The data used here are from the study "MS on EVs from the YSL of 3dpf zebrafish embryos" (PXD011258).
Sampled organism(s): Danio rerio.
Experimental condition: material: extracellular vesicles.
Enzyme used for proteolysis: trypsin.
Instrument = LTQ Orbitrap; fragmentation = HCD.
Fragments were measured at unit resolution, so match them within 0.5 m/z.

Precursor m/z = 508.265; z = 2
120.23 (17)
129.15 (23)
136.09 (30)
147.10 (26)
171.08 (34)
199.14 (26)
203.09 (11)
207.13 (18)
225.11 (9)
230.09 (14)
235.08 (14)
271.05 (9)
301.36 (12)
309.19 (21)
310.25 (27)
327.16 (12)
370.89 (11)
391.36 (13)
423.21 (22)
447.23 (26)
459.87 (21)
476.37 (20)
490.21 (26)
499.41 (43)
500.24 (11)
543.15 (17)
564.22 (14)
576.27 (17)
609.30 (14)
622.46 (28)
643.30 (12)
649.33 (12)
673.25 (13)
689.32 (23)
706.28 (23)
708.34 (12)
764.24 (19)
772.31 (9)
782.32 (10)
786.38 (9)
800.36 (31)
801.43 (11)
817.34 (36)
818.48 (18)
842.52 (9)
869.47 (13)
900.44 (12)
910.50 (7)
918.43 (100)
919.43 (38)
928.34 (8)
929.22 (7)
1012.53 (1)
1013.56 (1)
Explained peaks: 918.43 is y7, 499.41 is parent-H2O 2+, 919.43 is y7 13C, 817.34 is y6, 171.08 is a2, 800.36 is y6-NH3, 136.09 is Imm-Y, 310.25 is y2, 199.14 is b2, 147.10 is y1, 447.23 is y3, 129.15 is y1-H2O, 706.28 is b6, 689.32 is y5, 423.21 is b4-NH3, 309.19 is b3-H2O, 459.87 is y7 2+, 818.48 is y6 13C, 576.27 is y4, 869.47 is b7, 327.16 is b3, 900.44 is y7-H2O, 801.43 is y6-NH3 13C
Candidates, best first:
1) PTQLEHYK - confident
PTMs: none; Formula: C46H70N12O14; Theoretical neutral mass: 1014.5134 Da; Share of listed intensity explained: 62%; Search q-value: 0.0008; Source protein: Apolipoprotein A-Ia (apoa1a, O42363); Species: Danio rerio; Precursor neutral mass: 1014.515 Da; Cleavage: one end was not made by the enzyme